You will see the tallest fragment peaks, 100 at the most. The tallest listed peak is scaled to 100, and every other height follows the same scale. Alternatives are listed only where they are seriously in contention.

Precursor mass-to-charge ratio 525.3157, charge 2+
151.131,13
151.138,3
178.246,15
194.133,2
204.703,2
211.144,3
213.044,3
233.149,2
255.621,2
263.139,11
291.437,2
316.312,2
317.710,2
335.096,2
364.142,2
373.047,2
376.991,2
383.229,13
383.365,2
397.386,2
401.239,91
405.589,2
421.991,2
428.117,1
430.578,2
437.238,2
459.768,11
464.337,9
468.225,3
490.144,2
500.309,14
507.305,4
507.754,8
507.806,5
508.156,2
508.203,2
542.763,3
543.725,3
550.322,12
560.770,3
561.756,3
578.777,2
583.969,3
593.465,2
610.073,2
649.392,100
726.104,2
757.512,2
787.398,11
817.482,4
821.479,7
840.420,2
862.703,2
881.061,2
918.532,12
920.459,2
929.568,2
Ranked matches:
* LPPEIVPATL | confident
Modified residues: none | Chemical formula: C50H84N10O14 | Monoisotopic mass: 1048.6168 Da | Share of listed intensity explained: 60% | Observed mass: 1048.617 Da
Ion assignments: {"b2": 211.144, "y2": 233.149, "y4-H2O": 383.229, "y4": 401.239, "b4": 437.238, "y5": 500.309, "b5": 550.322, "b6": 649.392, "b8": 817.482, "y8-H2O": 821.479, "b9": 918.532}

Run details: Sample from Homo sapiens. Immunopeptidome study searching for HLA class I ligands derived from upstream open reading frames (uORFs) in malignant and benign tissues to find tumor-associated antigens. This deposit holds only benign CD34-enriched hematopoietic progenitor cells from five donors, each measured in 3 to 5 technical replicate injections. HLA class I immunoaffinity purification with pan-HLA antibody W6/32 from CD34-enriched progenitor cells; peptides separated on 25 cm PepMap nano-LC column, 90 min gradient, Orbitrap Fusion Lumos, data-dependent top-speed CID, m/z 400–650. Conditions of this sample: material: CD34-enriched hematopoietic progenitor cells from mobilized blood; clinical group: benign (no hematological malignancy); extract: HLA class I peptides (W6/32 immunoaffinity); method: nano-LC-MS/MS, Orbitrap Fusion Lumos, CID, positive. Enzyme: none (no digestion step). Dissociation method: CID.